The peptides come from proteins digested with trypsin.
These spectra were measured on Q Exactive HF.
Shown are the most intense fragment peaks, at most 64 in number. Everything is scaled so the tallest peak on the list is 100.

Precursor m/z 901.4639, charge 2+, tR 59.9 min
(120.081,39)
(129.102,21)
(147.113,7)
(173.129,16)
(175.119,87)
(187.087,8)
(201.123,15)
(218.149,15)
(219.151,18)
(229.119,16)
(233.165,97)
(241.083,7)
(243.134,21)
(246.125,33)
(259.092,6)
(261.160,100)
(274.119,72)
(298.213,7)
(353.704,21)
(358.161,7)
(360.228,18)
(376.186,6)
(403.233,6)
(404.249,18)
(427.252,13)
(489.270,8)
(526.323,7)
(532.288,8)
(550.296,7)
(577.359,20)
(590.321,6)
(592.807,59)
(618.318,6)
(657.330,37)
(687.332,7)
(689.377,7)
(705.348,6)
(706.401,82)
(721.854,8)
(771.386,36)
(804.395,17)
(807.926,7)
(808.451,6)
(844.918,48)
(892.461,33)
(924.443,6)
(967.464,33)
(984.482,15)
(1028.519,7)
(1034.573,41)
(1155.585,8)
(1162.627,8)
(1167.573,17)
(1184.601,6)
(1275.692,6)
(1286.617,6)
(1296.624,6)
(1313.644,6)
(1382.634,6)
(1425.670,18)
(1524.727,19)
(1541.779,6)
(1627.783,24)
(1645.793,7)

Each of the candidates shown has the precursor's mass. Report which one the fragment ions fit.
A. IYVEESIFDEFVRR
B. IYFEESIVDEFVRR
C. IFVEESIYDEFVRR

IFVEESIYDEFVRR, candidate C.

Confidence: confident, 99%
Annotation:
120.081,immonium F
173.129,internal SI-28
175.119,y1
201.123,internal SI
229.119,internal VE
233.165,a2
241.083,internal EE-18
259.092,internal EE
261.160,b2
358.161,internal VEE
360.228,b3
376.186,internal FVE
489.270,b4
532.288,internal EFVR
577.359,y4
590.321,a5
592.807,y9^2
618.318,b5
657.330,y10^2
687.332,b6-18
689.377,y5-17
705.348,b6
706.401,y5
721.854,y11^2
771.386,y12^2
804.395,y6-17
844.918,y13^2
892.461,precursor-18^2
967.464,y7-17
984.482,y7
1167.573,y9-17
1184.601,y9
1296.624,y10-17
1313.644,y10
1425.670,y11-17
1524.727,y12-17
1541.779,y12
1627.783,b13
Further peaks fit a co-eluting peptide: ALIEVLQPLIAEHQAR, 2+, precursor 901.02. Ions: b3 298.213, b5 526.323, y9 1034.573, y10 1162.627